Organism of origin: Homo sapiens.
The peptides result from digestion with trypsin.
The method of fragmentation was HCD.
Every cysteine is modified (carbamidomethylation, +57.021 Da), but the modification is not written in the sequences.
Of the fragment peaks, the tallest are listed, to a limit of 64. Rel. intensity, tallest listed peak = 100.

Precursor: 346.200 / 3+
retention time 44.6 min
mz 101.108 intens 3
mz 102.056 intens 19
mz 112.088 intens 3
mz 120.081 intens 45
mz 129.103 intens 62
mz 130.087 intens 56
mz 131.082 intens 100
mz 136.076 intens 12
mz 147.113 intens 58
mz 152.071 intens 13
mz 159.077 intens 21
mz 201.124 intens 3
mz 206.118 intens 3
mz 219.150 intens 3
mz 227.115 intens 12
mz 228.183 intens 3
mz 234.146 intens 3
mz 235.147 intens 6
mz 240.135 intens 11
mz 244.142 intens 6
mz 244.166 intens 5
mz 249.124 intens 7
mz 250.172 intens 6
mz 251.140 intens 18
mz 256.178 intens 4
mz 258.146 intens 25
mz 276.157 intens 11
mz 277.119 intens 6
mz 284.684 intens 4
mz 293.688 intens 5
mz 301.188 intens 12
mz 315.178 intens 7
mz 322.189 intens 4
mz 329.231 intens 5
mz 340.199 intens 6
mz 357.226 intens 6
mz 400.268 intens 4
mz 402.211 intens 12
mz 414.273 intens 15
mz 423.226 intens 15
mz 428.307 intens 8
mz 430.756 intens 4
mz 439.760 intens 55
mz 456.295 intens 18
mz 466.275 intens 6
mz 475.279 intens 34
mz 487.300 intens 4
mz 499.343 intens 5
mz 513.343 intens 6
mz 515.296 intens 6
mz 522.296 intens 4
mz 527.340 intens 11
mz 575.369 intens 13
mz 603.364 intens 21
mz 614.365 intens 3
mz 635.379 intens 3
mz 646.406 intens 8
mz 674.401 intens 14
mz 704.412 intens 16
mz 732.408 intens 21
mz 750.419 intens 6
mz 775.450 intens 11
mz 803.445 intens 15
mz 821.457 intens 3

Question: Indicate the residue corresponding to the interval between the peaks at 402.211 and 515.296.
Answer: A gap of 113.085 fits leucine or isoleucine (L/I), residue mass 113.084.

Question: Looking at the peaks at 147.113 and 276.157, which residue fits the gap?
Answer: A residue mass of 129.043, that of glutamate (E), matches the observed gap of 129.044.

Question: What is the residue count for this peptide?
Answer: Number of residues: 9.

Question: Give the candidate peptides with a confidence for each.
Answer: SASRIVFEK 0.99

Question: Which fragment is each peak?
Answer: y1 147.113 | y2 276.157 | y3 423.226 | y4 522.296 | y5 635.379 | y7^2+ 439.760 | y8^2+ 475.279 | b2 159.077 | b4 402.211 | b5 515.296 | b6 614.365 | y1-H2O 129.103 | y1-NH3 130.087 | y2-H2O 258.146 | y7-H2O^2+ 430.756 | y8-H2O^2+ 466.275 | a2 131.082 | a5 487.300 | prec-H2O^3+ 340.199 | int SR 244.142 | int FE-CO 249.124 | int FE 277.119 | int ASR 315.178 | int SRI 357.226 | int SRIV 456.295 | Imm-K 101.108 | Imm-E 102.056 | Imm-R-NH3 112.088 | Imm-F 120.081